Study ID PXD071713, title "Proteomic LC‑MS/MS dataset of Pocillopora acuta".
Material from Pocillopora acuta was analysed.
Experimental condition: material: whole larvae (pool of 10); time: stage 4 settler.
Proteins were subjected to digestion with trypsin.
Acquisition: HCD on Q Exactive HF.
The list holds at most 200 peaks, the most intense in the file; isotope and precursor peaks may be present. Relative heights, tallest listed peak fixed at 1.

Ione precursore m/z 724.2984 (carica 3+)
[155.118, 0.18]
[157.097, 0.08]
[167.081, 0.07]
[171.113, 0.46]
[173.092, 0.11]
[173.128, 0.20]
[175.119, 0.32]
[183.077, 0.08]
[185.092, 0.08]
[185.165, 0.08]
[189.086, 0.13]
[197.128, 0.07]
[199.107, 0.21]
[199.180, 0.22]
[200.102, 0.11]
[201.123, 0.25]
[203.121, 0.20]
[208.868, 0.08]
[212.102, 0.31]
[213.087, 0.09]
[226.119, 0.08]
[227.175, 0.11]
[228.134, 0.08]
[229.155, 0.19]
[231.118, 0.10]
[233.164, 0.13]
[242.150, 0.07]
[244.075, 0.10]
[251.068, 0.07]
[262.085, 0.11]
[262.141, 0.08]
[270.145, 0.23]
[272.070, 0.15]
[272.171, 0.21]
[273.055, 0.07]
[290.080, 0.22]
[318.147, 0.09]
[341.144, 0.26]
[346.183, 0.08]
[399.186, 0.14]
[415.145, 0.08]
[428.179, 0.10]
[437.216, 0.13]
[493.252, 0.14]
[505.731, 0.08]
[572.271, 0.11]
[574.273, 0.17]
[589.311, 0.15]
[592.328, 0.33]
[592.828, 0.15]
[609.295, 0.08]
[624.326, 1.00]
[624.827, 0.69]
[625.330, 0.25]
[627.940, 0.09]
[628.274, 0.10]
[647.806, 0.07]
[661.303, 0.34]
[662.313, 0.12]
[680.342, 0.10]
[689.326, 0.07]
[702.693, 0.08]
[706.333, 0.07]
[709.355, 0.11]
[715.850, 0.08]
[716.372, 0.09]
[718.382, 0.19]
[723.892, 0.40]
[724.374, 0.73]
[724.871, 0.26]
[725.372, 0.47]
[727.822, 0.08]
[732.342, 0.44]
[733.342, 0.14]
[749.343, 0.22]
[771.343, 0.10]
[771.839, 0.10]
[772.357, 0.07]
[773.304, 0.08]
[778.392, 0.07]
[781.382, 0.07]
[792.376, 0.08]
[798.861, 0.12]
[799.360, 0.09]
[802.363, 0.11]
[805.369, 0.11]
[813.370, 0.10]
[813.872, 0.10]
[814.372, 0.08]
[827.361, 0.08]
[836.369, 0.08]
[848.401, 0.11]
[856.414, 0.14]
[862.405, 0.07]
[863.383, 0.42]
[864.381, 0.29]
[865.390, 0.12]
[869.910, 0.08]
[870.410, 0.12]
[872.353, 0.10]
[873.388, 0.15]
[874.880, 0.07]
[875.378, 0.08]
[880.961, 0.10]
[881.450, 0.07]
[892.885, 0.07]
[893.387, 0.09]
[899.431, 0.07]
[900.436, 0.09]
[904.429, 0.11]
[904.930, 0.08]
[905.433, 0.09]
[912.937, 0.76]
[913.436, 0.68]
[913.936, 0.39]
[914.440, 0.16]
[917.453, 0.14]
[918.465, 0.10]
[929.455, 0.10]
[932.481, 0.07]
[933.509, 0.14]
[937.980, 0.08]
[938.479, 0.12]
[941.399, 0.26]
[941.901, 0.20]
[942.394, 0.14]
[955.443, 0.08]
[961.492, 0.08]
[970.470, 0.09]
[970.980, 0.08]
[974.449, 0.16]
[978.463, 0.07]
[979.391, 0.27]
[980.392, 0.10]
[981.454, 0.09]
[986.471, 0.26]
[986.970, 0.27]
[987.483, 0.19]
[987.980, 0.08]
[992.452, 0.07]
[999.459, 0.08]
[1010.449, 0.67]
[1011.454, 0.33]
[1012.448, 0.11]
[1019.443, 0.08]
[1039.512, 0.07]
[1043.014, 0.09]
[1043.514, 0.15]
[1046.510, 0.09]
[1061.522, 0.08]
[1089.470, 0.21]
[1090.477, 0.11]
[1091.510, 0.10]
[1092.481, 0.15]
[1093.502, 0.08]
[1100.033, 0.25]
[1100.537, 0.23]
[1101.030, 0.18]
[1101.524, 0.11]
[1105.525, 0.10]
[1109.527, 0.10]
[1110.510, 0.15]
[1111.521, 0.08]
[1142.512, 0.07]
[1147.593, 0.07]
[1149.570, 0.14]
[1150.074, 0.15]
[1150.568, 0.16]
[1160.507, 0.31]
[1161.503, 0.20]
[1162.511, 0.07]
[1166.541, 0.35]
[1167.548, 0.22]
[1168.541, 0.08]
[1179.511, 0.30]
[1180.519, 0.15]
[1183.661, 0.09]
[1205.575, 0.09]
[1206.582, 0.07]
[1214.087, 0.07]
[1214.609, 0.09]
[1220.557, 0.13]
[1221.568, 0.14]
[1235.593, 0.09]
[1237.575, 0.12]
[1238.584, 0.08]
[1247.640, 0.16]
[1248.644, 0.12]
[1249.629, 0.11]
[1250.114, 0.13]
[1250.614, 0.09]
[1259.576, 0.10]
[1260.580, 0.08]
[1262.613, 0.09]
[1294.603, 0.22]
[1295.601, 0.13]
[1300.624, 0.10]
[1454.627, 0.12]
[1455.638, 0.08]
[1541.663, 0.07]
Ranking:
- EC(cam)PNESC(cam)GAGVFMASHFDR (confidence 99%)
Modifications: carbamidomethylation on C2 and carbamidomethylation on C7
Elemental formula: C89H131N27O31S3
Monoisotopic mass: 2169.8666 Da
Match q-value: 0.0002
Stretches of unproven order: E1-C2, N4-E5, F17-D18
Peak labels: y1 = 175.119, int(AGV) = 228.134, a2 = 262.085, b2-H2O = 272.070, b2 = 290.080, int(PNE) = 341.144, int(PNES) = 428.179, y3 = 437.216, y8^2 = 505.731, y4 = 574.273, y17^3 = 627.940, y17^3 M+1 = 628.274, y12^2 = 647.806, y5 = 661.303, y5 M+1 = 662.313, y13^2 = 727.822, y6 = 732.342, y6 M+1 = 733.342, y14^2 = 771.343, y14^2 M+1 = 771.839, y7 = 863.383, y7 M+1 = 864.381, y7 M+2 = 865.390, y16^2 = 892.885, y16^2 M+1 = 893.387, y17^2 = 941.399, y17^2 M+1 = 941.901, y17^2 M+2 = 942.394, y8-H2O = 992.452, y8 = 1010.449, y8 M+1 = 1011.454, y9-H2O = 1091.510, y9-NH3 = 1092.481, y9 = 1109.527, y10 = 1166.541, y10 M+1 = 1167.548, y10 M+2 = 1168.541, y11-NH3 = 1220.557, y11-NH3 M+1 = 1221.568, y11 = 1237.575, y11 M+1 = 1238.584, y12 = 1294.603, y12 M+1 = 1295.601, y13 = 1454.627, y13 M+1 = 1455.638, y14 = 1541.663